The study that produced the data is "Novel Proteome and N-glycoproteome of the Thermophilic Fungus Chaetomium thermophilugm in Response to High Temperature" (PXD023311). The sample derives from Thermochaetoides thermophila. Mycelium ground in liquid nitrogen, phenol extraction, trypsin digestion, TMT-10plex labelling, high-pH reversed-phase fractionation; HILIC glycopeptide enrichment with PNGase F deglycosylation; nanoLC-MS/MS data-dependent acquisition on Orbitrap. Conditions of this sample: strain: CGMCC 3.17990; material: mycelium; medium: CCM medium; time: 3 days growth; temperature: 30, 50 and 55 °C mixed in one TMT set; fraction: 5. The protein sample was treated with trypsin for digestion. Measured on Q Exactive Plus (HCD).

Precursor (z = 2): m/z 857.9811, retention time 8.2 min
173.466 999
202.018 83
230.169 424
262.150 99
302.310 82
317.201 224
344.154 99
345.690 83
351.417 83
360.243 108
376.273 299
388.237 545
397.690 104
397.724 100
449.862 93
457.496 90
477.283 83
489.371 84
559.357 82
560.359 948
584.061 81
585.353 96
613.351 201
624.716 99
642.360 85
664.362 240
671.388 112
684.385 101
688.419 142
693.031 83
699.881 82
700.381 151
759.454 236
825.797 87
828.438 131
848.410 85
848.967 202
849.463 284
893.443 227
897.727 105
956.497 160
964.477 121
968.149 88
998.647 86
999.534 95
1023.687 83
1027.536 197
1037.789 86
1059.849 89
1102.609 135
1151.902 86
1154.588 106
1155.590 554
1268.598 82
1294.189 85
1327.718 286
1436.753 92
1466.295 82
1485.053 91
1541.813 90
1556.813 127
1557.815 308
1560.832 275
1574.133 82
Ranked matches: {"(+229.16)-SAPQSQQAQPSK(+229.16)": 0.90}
Calculated mass: 1713.9415 Da
Precursor error: +3.6 ppm
Explained intensity: 54%
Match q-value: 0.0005
Protein match: HTH La-type RNA-binding domain-containing protein (CTHT_0009940, G0S0G5)
Protein's organism: Chaetomium thermophilum
Measured neutral mass: 1713.948 Da
Residues the ladder does not order: P3-Q4, P10-S11
Peaks accounted for: 376.273 (y1); 560.359 (y3); 688.419 (y4); 759.454 (y5); 1102.609 (y8); 1327.718 (y10); 664.362 (y10 2+); 699.881 (y11 2+); 317.201 (b1); 388.237 (b2); 613.351 (b4); 700.381 (b5); 828.438 (b6); 956.497 (b7); 1027.536 (b8); 1155.590 (b9); 671.388 (y4-NH3); 360.243 (a2); 585.353 (a4); 999.534 (a8); 848.967 (p-H2O 2+); 849.463 (p-NH3 2+); 344.154 (internal QSQ); 230.169 (tag ion)